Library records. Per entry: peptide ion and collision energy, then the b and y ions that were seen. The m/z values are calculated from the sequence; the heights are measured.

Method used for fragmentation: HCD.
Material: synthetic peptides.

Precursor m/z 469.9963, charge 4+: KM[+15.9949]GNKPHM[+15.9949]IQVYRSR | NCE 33
583.628 1.00 y_14^3
651.840 0.76 y_10^2
534.616 0.61 y_13^3
434.896 0.37 y_10^3
461.267 0.27 y_7^2
534.785 0.25 y_8^2
603.314 0.24 y_9^2
175.119 0.16 y_1
405.208 0.13 b_7^2
575.297 0.09 b_5
515.609 0.08 y_12^3
402.545 0.08 y_9^3
404.725 0.08 y_6^2
477.594 0.06 y_11^3
599.297 0.05 b_10^2
336.679 0.04 b_6^2
262.151 0.04 y_2
715.888 0.04 y_11^2
581.315 0.04 y_4
276.138 0.04 b_2
340.696 0.02 y_5^2
399.867 0.02 b_10^3

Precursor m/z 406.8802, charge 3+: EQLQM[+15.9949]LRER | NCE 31
481.266 1.00 y_7^2
424.724 0.86 y_6^2
360.695 0.51 y_5^2
175.119 0.31 y_1
287.177 0.24 y_4^2
304.162 0.10 y_2
458.239 0.07 b_7^2
258.108 0.06 b_2
230.635 0.05 y_3^2
545.295 0.05 y_8^2
460.263 0.02 y_3
573.347 0.02 y_4

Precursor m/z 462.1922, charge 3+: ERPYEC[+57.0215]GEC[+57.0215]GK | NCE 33
550.229 1.00 y_5
364.165 0.64 y_3
710.260 0.52 y_6
546.267 0.48 b_4
675.310 0.46 b_5
204.134 0.25 y_2
286.151 0.23 b_2
493.208 0.16 y_4
355.633 0.13 y_6^2
147.113 0.13 y_1
839.302 0.05 y_7
338.158 0.04 b_5^2
628.263 0.04 y_10^2
383.204 0.02 b_3
418.174 0.02 b_6^2

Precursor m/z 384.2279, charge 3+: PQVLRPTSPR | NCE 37
557.304 1.00 y_5
527.312 0.65 y_9^2
463.283 0.45 y_8^2
175.119 0.30 y_1
226.119 0.27 b_2
413.748 0.15 y_7^2
272.172 0.13 y_2
279.156 0.12 y_5^2
460.251 0.10 y_4
357.206 0.10 y_6^2
359.204 0.08 y_3
325.187 0.05 b_3
488.782 0.02 b_9^2
180.106 0.02 y_3^2

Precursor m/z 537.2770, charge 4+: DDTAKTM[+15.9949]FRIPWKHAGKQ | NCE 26
147.076 1.00 y_1
270.648 0.93 y_5^2
667.344 0.63 b_17^3
639.349 0.62 y_16^3
803.906 0.35 b_13^2
540.289 0.31 y_5
581.987 0.28 y_14^3
605.666 0.25 y_15^3
403.230 0.18 y_4
739.858 0.17 b_12^2
539.289 0.15 y_13^3
231.061 0.14 b_2
332.193 0.08 y_3
332.109 0.07 b_3